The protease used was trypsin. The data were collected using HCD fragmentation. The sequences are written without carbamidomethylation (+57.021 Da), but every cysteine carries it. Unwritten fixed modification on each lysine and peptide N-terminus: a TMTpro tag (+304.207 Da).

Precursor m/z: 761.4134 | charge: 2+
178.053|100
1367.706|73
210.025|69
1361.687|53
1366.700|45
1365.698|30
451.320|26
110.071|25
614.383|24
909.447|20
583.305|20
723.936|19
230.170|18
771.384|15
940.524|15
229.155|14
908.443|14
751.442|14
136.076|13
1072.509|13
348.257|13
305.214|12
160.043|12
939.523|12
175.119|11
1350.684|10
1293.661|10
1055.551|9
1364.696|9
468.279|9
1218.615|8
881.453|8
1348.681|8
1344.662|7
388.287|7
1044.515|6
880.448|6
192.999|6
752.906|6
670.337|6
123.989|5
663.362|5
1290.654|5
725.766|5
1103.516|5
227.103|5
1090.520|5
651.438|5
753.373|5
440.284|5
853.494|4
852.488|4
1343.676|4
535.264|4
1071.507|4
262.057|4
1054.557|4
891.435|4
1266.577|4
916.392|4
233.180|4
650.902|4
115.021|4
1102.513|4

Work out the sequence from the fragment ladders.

The neutral mass of the precursor (m/z 761.4134, 2+) is 1520.812 Da.

Beginning at water plus a proton (19.018), read the y ions from the C-terminus:
y1 451.320: +432.302 = K(+304.21)
y2 614.383: +163.063 = Y
y3 751.442: +137.059 = H
y4 852.488: +101.046 = T
y5 939.523: +87.035 = S
y6 1054.557: +115.034 = D
Delta mass, final y ion to intact peptide (MH+): 467.26 = Y with the terminal +304.21

Beginning at a proton (1.007), read the b ions from the N-terminus:
b1 468.279: +467.272 = Y with the terminal +304.21
b2 583.305: +115.026 = D
b3 670.337: +87.032 = S
b4 771.384: +101.047 = T
b5 908.443: +137.059 = H
b6 1071.507: +163.064 = Y
Gap from the last b ion to MH+ - H2O: 432.30 = K(+304.21)

The peptide matched here is YDSTHYK; its mass is calculated as 1520.812 Da.

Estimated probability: 0.99
Explained peaks:
- 110.071: imm. H
- 136.076: imm. Y
- 305.214: tag ion
- 440.284: a1
- 451.320: y1
- 468.279: b1
- 583.305: b2
- 614.383: y2
- 670.337: b3
- 751.442: y3
- 752.906: p-NH3 2+
- 753.373: b4-H2O
- 771.384: b4
- 852.488: y4
- 853.494: y4 isotope
- 880.448: a5
- 908.443: b5
- 939.523: y5
- 1054.557: y6
- 1071.507: b6